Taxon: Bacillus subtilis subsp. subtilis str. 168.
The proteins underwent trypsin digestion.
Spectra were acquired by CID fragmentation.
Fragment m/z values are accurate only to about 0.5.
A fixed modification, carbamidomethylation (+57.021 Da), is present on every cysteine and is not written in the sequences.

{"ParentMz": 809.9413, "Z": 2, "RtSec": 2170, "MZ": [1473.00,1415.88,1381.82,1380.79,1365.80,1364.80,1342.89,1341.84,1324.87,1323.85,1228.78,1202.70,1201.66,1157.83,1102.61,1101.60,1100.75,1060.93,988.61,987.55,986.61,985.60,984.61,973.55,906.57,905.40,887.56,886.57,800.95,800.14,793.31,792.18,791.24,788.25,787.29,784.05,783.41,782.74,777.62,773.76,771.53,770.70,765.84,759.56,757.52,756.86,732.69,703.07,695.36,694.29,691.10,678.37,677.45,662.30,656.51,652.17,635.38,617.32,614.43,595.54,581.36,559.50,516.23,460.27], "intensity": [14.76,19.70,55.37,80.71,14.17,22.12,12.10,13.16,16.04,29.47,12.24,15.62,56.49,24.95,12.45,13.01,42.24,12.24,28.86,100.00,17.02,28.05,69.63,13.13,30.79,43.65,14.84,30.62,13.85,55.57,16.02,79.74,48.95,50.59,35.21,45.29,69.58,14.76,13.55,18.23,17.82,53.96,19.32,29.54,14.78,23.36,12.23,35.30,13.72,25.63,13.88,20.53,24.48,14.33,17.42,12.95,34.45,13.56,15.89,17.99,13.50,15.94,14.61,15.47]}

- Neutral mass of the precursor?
  Computed: 1617.868 Da. Method: (m/z − 1.00728) × 2.

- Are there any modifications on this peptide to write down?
  None to report.

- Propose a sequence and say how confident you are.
  THGPELPQSIELIGK
Probability correct: 0.99

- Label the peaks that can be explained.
  y5 (559.50), b11^2 (595.54), b6-18 (617.32), b6 (635.38), y13^2 (691.10), y7 (759.56), y8 (887.56), y9 (984.61), y9 iso1 (985.60), y12 (1323.85), y12 iso1 (1324.87), y13 (1380.79), y13 iso1 (1381.82), b13 (1415.88)

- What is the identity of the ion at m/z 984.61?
  Assignment for m/z 984.61: y9, i.e. the last 9 residues (PQSIELIGK), charge 1+.